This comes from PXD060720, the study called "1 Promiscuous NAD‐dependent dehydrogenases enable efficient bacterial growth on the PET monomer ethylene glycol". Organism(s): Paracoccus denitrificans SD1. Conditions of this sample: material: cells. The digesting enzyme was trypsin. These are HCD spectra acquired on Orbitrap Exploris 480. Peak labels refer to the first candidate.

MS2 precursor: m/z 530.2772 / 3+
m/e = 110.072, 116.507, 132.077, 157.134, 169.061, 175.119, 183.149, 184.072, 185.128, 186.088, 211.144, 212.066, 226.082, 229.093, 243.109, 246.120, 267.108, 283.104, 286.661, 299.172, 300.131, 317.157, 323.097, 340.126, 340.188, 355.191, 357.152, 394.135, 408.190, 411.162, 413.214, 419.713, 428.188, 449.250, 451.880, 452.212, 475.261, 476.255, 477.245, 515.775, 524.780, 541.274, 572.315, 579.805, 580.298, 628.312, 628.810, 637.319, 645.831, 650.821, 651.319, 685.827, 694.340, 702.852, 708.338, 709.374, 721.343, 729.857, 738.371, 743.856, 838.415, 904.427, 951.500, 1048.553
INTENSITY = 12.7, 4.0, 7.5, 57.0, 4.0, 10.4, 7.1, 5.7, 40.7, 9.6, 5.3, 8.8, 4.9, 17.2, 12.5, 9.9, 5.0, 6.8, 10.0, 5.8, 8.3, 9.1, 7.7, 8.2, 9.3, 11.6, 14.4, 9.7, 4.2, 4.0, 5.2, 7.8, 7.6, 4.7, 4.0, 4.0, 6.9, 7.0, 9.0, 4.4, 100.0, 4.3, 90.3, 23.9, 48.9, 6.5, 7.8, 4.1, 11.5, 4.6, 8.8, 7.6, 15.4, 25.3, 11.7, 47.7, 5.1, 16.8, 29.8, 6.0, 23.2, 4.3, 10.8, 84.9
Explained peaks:
110.072  imm(H)
157.134  a2
175.119  y1
183.149  int PL-28
185.128  b2
186.088  int AN
211.144  int PL
229.093  int NN
243.109  int NQ
267.108  int EH
286.661  y5(2+)
299.172  b3
300.131  int ANN
340.188  int PLE
355.191  y6(2+)
357.152  int NNQ
413.214  b4
419.713  y7(2+)
428.188  int ANNQ
475.261  y4
476.255  y8(2+)
477.245  int PLEH
515.775  y9-18(2+)
524.780  y9(2+)
541.274  b5
572.315  y5
579.805  y10-18(2+)
580.298  y10-17(2+)
637.319  y11-17(2+)
645.831  y11(2+)
694.340  y12-17(2+)
702.852  y12(2+)
709.374  y6
729.857  y13-17(2+)
738.371  y13(2+)
838.415  y7
951.500  y8
1048.553  y9
Peptide matches:
1. IANNQPLEHPSNVR, probability 0.99
Formula: C67H109N23O22
Monoisotopic mass: 1587.8118 Da
Precursor mass error: -1.2 ppm
Share of listed intensity explained: 83%
Organism: Paracoccus denitrificans
Observed mass: 1587.810 Da
Order not shown by the fragments: S11-V13